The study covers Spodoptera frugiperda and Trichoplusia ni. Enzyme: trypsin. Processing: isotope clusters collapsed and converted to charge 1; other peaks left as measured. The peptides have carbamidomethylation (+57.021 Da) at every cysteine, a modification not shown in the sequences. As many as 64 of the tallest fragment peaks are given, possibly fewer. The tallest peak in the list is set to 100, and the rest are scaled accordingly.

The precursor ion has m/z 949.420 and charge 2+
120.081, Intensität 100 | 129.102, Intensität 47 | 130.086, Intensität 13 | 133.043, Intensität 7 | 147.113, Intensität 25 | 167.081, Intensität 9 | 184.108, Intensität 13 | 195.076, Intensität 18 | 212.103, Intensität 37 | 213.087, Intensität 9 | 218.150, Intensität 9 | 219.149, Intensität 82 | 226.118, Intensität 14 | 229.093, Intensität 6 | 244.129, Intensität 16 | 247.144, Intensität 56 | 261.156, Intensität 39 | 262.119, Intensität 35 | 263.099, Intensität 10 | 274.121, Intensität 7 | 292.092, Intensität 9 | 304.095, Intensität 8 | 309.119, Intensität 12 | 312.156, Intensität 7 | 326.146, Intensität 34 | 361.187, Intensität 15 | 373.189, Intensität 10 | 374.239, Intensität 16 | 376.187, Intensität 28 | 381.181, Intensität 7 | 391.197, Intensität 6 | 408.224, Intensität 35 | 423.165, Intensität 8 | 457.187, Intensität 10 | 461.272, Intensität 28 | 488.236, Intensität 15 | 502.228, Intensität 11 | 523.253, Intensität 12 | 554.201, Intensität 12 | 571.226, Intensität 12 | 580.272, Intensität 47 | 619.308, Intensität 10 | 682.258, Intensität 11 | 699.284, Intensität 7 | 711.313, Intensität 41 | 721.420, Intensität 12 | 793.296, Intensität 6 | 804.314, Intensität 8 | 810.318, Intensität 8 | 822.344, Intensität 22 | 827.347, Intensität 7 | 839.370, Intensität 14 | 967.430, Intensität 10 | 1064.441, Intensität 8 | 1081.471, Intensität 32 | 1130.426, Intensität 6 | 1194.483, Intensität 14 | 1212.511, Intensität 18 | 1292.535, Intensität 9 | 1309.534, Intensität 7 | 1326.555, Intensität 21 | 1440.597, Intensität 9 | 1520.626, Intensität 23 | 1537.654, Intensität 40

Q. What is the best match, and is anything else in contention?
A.
#1 VFNPNNMNQQMGDFNK 99%

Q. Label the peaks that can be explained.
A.
120.081 → F immonium
219.149 → a_2
247.144 → b_2
580.272 → y_5
129.102 → y_1-H2O
711.313 → y_6
1537.654 → y_13
261.156 → y_2
212.103 → internal NP
408.224 → y_3
262.119 → internal FN
326.146 → internal NPN
1081.471 → y_9
147.113 → y_1
1520.626 → y_13-NH3
822.344 → y_7-NH3
1326.555 → y_11
1212.511 → y_10
244.129 → y_2-NH3
361.187 → b_3
839.370 → y_7
130.086 → y_1-NH3
184.108 → internal NP-CO
571.226 → internal PNNMN
523.253 → y_4
457.187 → internal PNNM
967.430 → y_8
1440.597 → y_12
1064.441 → y_9-NH3
304.095 → internal MGD
1309.534 → y_11-NH3
699.284 → internal PNNMNQ
391.197 → y_3-NH3
229.093 → internal NN

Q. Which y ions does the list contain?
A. y1, y2, y3, y4, y5, y6, y7, y8, y9, y10, y11, y12 and y13.